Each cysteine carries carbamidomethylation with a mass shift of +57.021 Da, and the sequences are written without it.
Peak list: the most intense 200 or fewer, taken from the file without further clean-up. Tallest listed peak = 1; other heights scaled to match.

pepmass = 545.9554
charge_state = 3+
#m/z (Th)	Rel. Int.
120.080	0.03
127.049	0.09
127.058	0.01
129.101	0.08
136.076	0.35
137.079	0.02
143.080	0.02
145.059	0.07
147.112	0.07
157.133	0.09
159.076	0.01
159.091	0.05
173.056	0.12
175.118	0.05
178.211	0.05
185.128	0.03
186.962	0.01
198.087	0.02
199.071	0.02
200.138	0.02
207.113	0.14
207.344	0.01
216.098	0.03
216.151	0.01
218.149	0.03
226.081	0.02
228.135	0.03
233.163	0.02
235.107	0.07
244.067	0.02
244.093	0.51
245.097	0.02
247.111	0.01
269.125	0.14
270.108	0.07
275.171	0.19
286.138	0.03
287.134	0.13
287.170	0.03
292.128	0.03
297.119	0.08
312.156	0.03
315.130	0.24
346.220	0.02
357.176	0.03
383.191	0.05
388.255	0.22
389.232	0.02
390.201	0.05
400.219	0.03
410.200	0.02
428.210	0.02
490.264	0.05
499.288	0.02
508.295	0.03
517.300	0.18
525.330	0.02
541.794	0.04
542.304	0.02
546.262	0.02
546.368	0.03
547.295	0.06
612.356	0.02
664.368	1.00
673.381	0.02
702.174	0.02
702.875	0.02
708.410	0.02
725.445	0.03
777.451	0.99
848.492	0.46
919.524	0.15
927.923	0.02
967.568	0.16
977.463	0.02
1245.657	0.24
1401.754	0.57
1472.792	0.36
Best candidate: YAGVYDELLSPPRR - 99%
Modified residues: none | Chemical formula: C74H114N20O22 | Monoisotopic mass: 1634.8417 Da | Intensity explained: 27% | Bonds covered: 10 of 13 | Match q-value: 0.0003 | Neutral mass: 1634.844 Da | Residues the ladder does not order: E7-L8, P11-R13
Ion assignments:
136.076	Imm-Y
137.079	Imm-Y isotope
175.118	y1
207.113	a2
228.135	int(AGV)
235.107	b2
292.128	b3
508.295	y4-NH3
525.330	y4
541.794	y9++
612.356	y5
708.410	y6-NH3
725.445	y6
967.568	y8
1245.657	y10
1401.754	y12
1472.792	y13

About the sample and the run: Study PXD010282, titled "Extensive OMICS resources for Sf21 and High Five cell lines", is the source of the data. Organisms in this study: Spodoptera frugiperda and Trichoplusia ni. Sample conditions: strain: High Five; material: cells; extract: tryptic peptides, high pH reversed-phase prefractionated; method: MaxQuant Andromeda peak list, HCD FTMS. Proteolysis: trypsin. The software merged each recognised isotope cluster into one peak at charge 1.